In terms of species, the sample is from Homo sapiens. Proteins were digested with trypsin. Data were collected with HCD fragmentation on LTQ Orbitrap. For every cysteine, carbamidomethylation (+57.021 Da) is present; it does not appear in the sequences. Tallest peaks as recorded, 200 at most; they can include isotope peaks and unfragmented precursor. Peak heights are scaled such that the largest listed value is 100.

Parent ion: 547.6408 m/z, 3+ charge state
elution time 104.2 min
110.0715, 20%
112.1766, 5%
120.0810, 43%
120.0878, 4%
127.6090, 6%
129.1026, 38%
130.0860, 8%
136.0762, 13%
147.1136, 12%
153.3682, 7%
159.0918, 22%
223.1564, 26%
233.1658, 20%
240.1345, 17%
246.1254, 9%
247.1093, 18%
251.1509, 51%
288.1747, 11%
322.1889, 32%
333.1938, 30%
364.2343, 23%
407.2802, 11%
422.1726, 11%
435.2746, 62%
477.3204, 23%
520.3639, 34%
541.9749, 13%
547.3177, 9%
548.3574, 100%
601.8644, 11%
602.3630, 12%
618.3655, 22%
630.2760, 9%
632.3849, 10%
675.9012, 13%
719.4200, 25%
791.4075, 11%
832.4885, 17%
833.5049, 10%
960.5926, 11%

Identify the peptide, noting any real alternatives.
QYFIEKLTATIWK
Match probability: 0.99
Could also be: none

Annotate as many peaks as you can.
120.0810,F immonium
129.1026,y1-H2O
130.0860,y1-NH3
136.0762,Y immonium
147.1136,y1
159.0918,W immonium
333.1938,y2
422.1726,b3-NH3
601.8644,y10++
602.3630,y10++ M+1
618.3655,y5
791.4075,b6-H2O
960.5926,y8